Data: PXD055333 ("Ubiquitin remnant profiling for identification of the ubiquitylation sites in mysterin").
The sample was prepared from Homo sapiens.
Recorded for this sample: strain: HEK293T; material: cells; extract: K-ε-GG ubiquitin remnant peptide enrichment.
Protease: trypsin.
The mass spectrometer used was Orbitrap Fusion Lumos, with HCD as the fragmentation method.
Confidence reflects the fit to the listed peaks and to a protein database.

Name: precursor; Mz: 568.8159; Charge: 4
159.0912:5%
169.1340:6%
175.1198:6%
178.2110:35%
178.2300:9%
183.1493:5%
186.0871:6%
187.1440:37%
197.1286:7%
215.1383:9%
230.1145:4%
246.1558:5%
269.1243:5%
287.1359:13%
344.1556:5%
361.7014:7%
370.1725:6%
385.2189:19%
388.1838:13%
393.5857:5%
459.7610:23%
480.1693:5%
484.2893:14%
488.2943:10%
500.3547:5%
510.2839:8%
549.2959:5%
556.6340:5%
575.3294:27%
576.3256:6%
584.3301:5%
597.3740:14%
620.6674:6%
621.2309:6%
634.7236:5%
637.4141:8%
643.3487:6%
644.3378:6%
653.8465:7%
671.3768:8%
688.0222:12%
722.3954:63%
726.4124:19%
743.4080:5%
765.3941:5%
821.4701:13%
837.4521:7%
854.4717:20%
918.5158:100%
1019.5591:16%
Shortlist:
  AAK(gg)VLEQLTGQTPVFSK(gg)AR, 90%
Modified residues: a diglycine remnant of ubiquitin on K3 and a diglycine remnant of ubiquitin on K17; Formula: C99H166N30O31; Precursor mass error: +0.4 ppm; Protein match: Large ribosomal subunit protein uL5 (RPL11, P62913); Position in protein: 36-54; Observed mass: 2271.234 Da; Order not fixed by the main ion series: A1-K3, L8-Q11
Matched peaks: 918.52 is y7 | 722.40 is y5 | 187.14 is int LT-CO | 575.33 is y4 | 459.76 is y7^2 | 854.47 is b7 | 726.41 is b6 | 385.22 is b3 | 1019.56 is y8 | 597.37 is b5 | 484.29 is b4 | 821.47 is y6 | 287.14 is int TGQ | 388.18 is int TGQT | 488.29 is y3 | 215.14 is int LT | 510.28 is y8^2 | 197.13 is int PV | 361.70 is y5^2 | 837.45 is b7-NH3 | 186.09 is int GQ | 175.12 is y1 | 644.34 is y11-H2O^2 | 169.13 is int PV-CO | 246.16 is y2 | 269.12 is int TGQ-H2O | 230.11 is int QT